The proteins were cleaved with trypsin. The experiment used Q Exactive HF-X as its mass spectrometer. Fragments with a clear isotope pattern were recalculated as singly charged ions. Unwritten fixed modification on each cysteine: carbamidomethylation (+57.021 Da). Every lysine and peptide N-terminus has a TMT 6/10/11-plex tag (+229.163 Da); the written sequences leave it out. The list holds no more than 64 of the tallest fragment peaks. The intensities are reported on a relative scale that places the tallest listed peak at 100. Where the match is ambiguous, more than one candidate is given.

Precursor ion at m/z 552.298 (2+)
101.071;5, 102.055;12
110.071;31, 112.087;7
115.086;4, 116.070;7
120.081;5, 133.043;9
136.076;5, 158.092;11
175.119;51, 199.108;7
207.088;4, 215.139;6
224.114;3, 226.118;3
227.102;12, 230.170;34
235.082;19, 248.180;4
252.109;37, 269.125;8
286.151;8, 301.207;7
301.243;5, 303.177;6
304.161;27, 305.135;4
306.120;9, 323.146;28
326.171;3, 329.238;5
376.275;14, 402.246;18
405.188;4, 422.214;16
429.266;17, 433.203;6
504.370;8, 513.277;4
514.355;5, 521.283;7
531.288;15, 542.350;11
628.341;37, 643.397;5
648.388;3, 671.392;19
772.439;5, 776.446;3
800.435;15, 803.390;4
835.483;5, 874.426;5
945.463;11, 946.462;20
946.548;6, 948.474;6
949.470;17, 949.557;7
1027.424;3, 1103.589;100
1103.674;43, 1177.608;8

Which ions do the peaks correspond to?
y1 +R = 175.12, y2 +E = 304.16, y3 +E = 433.20, y6 +QLE = 803.39, b1 +A = 301.21, b2 +Q = 429.27, b3 +L = 542.35, b4 +E = 671.39, b5 +E = 800.44, y1-NH3 = 158.09, y2-H2O = 286.15, a3 = 514.36, a4 = 643.40, a5 = 772.44, precursor = 1103.59, immonium Q = 101.07, immonium E = 102.06, immonium R-NH3 = 112.09, whole tag = 230.17

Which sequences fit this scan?
AQLEEER [0.95]

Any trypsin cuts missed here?
Missed sites: 0.

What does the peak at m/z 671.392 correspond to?
The m/z 671.392 peak is b4, meaning the first 4 residues (AQLE), charge 1+.